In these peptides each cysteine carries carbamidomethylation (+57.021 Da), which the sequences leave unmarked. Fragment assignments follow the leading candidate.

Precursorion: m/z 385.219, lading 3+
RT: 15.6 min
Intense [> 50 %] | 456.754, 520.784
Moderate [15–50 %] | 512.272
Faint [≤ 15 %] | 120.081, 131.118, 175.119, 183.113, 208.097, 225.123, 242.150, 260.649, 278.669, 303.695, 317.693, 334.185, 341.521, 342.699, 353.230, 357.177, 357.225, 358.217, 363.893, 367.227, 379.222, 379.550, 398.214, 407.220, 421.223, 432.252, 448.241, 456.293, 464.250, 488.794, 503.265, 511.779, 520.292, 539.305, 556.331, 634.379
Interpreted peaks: 175.119 y1, 225.123 b2-17, 242.150 b2, 278.669 y4(2+), 334.185 y5-17(2+), 342.699 y5(2+), 357.177 internal-QVE, 398.214 y6-18(2+), 407.220 y6(2+), 448.241 y7-17(2+), 456.754 y7(2+), 511.779 y8-18(2+), 512.272 y8-17(2+), 520.784 y8(2+), 539.305 y4-17, 556.331 y4
Shortlist:
1. IQVEQPQRR (confidence 0.99)
Molecular formula: C48H84N18O15
Theoretical neutral mass: 1152.6364 Da
Share of listed intensity explained: 76%
Precursor neutral mass: 1152.635 Da

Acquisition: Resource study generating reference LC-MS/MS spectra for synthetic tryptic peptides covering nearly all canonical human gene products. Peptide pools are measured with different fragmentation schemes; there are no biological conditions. Conditions of this sample: run type: standard. The fragments were produced by HCD. Source: synthetic peptides.